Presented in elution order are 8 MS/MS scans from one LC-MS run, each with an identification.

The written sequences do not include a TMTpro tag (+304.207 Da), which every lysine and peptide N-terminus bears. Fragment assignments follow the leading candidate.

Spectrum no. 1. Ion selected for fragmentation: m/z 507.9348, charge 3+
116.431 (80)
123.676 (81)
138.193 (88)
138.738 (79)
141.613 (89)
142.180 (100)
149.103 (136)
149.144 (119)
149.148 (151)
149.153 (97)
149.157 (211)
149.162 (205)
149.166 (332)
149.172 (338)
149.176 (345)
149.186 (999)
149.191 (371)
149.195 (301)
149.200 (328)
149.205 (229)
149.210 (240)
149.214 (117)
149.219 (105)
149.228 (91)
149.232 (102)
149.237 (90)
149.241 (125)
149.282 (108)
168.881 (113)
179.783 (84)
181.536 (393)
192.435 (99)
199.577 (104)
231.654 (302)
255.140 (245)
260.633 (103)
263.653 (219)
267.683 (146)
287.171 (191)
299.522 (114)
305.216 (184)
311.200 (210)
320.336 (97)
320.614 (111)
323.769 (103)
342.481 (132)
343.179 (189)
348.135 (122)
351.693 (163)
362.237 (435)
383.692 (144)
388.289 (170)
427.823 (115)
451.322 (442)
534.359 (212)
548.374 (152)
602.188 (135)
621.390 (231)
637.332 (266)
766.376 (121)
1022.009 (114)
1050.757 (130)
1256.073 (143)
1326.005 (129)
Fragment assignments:
451.322: y1 +K
362.237: b1 +G
637.332: b3 +M[+15.9949]Q
766.376: b4 +E
534.359: y2-CH4SO
621.390: y3-CH4SO
305.216: whole tag
Interpretation: GM[+15.9949]QEASM[+15.9949]K
Estimated confidence: probable, 90%
Other candidates: none in contention

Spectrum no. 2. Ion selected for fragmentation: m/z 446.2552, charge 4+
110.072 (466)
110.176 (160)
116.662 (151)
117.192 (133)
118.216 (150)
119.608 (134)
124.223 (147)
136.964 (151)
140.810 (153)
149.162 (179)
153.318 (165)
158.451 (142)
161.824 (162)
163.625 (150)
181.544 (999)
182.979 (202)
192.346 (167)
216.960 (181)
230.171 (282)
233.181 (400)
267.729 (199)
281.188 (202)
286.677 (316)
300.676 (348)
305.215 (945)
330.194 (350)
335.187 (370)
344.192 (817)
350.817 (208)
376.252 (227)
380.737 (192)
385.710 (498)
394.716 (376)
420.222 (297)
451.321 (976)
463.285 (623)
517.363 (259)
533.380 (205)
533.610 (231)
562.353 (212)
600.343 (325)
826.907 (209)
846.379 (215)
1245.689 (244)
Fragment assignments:
451.321: y1 +K
376.252: b1 +A
463.285: b2 +S
600.343: b3 +H
300.676: b3^2+
344.192: b4^2+ +S
394.716: b5^2+ +T
562.353: y2-NH3
335.187: b4-H2O^2+
385.710: b5-H2O^2+
110.072: imm. H
305.215: whole tag
Interpretation: ASHSTSQLSQK
Estimated confidence: secure, 99%
Other candidates: none in contention

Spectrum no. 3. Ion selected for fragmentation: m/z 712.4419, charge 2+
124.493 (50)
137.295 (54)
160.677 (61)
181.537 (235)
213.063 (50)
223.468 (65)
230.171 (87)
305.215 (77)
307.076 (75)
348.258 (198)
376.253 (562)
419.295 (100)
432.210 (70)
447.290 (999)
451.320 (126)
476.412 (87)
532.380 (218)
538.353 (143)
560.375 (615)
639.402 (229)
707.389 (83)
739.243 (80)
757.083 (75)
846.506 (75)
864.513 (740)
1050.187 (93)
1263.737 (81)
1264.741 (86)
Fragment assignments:
451.320: y1 +K
538.353: y2 +S
639.402: y3 +T
864.513: y5 +PQ
376.253: b1 +A
447.290: b2 +A
560.375: b3 +L
846.506: y5-H2O
348.258: a1
419.295: a2
532.380: a3
305.215: whole tag
Interpretation: AALPQTSK
Estimated confidence: secure, 99%
Other candidates: none in contention

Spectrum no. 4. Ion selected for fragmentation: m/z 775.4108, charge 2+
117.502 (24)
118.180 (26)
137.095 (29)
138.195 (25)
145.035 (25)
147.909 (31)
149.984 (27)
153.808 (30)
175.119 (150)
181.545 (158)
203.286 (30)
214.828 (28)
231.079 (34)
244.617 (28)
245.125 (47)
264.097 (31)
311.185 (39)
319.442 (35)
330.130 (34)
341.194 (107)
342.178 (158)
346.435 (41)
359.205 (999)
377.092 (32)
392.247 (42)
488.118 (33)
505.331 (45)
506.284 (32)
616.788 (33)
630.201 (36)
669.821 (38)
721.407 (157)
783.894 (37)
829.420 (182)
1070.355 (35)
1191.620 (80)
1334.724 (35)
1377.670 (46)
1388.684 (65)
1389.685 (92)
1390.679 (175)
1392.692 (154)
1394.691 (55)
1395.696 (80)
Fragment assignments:
175.119: y1 +R
359.205: y3 +PS
829.420: y7
392.247: b1 +S
505.331: b2 +L
721.407: b4 +TD
1191.620: b8
245.125: y2-NH3
341.194: y3-H2O
342.178: y3-NH3
Interpretation: SLTDLNQDPSR
Estimated confidence: secure, 99%
Other candidates: none in contention

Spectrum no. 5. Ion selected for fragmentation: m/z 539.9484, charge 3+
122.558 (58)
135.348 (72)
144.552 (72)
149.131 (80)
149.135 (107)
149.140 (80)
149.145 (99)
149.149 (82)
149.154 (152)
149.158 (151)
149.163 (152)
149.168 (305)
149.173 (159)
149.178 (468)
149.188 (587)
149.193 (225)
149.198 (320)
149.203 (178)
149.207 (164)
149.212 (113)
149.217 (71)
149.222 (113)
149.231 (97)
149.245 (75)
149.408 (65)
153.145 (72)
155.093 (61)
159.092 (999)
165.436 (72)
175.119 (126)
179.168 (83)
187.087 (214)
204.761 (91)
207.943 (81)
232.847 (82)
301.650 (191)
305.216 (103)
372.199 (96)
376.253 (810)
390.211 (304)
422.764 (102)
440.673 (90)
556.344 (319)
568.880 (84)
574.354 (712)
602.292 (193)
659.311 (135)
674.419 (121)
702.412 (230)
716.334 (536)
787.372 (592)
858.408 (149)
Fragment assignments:
175.119: y1 +R
390.211: y3 +QS
602.292: y5 +PD
301.650: y5^2+
659.311: y6 +G
716.334: y7 +G
787.372: y8 +A
858.408: y9 +A
376.253: b1 +A
574.354: b3 +PT
372.199: y3-H2O
556.344: b3-H2O
159.092: imm. W
305.216: whole tag
Interpretation: APTWAAGGPDQSR
Estimated confidence: secure, 99%
Other candidates: none in contention

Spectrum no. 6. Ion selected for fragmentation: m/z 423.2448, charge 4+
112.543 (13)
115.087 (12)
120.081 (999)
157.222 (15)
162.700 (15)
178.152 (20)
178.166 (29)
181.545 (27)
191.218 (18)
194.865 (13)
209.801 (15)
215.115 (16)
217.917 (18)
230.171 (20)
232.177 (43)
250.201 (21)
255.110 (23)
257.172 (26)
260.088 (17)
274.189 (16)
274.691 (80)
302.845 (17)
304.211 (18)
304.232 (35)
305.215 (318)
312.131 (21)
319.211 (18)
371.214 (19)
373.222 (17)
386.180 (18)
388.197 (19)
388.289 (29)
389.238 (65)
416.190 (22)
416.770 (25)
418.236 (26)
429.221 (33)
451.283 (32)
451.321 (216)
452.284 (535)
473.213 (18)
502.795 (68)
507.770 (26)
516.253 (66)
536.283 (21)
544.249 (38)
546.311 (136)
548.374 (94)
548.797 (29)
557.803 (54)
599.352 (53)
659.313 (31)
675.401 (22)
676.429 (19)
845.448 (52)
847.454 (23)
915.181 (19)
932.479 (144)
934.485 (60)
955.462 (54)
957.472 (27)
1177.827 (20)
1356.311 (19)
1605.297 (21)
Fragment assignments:
451.321: y1 +K
548.374: y2 +P
274.691: y2^2+
676.429: y4 +GA
416.770: y5^2+ +R
502.795: y7^2+ +GD
546.311: y8^2+ +S
452.284: b1 +F
599.352: b2 +F
507.770: b6^2+
536.283: b7^2+ +G
260.088: internal-SGD
386.180: internal-GDRG
416.190: internal-SGDR
120.081: imm. F
305.215: whole tag
Interpretation: FFSGDRGAPK
Estimated confidence: secure, 99%
Other candidates: none in contention

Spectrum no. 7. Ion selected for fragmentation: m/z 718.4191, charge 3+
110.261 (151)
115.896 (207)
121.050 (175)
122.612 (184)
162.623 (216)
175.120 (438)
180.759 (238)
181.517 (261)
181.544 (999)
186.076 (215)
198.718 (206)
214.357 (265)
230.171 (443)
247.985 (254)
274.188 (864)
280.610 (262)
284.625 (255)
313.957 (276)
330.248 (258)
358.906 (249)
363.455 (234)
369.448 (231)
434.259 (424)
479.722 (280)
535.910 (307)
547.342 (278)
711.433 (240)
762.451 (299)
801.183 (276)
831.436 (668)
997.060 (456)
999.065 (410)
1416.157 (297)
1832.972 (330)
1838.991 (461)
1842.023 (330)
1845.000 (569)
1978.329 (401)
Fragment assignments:
175.120: y1 +R
274.188: y2 +V
831.436: y7
434.259: b1 +E
547.342: b2 +I
762.451: b8^2+
Interpretation: EILTKESNVQEVR
Estimated confidence: secure, 99%
Other candidates: none in contention

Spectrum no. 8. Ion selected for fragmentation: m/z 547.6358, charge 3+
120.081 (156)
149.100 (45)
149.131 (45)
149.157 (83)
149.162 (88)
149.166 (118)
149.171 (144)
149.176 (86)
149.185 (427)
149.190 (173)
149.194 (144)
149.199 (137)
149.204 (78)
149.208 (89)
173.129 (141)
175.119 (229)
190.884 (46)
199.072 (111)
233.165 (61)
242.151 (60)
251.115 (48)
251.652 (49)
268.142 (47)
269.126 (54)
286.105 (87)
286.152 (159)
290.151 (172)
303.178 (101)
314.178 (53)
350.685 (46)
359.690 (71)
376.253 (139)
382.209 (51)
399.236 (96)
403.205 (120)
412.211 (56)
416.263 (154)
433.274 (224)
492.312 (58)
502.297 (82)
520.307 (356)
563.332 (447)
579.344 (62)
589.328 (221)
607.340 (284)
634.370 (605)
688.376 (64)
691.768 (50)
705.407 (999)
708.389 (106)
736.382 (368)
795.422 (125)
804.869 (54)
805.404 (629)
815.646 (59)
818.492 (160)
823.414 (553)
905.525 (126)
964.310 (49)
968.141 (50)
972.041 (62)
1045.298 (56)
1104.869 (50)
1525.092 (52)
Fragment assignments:
175.119: y1 +R
303.178: y2 +Q
416.263: y3 +I
563.332: y4 +F
634.370: y5 +A
705.407: y6 +A
818.492: y7 +I
905.525: y8 +S
376.253: b1 +A
433.274: b2 +G
520.307: b3 +S
607.340: b4 +S
736.382: b5 +E
823.414: b6 +S
286.152: y2-NH3
399.236: y3-NH3
688.376: y6-NH3
502.297: b3-H2O
589.328: b4-H2O
805.404: b6-H2O
492.312: a3
579.344: a4
708.389: a5
795.422: a6
242.151: internal-IQ
290.151: internal-AAF
120.081: imm. F
Interpretation: AGSSESIAAFIQR
Estimated confidence: secure, 99%
Other candidates: none in contention

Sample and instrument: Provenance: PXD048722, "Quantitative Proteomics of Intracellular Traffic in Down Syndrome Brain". Sample origin: Mus musculus. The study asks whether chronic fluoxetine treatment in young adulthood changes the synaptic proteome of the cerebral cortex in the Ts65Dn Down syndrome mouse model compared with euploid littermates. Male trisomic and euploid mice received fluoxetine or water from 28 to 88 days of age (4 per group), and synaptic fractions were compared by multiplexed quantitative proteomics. Cortex synaptic (Triton-insoluble) fraction; urea/thiourea extraction, barocycler trypsin digestion, TMTpro 16plex labelling, high-pH reversed-phase fractionation with concatenation; nanoLC C18 on Orbitrap Eclipse with FAIMS (CV -45/-60/-75), HCD MS2. Sample details: strain: Ts65Dn x B6C3F1 offspring; material: cerebral cortex synaptic fraction; extract: Triton-insoluble synaptic fraction. Enzyme: trypsin.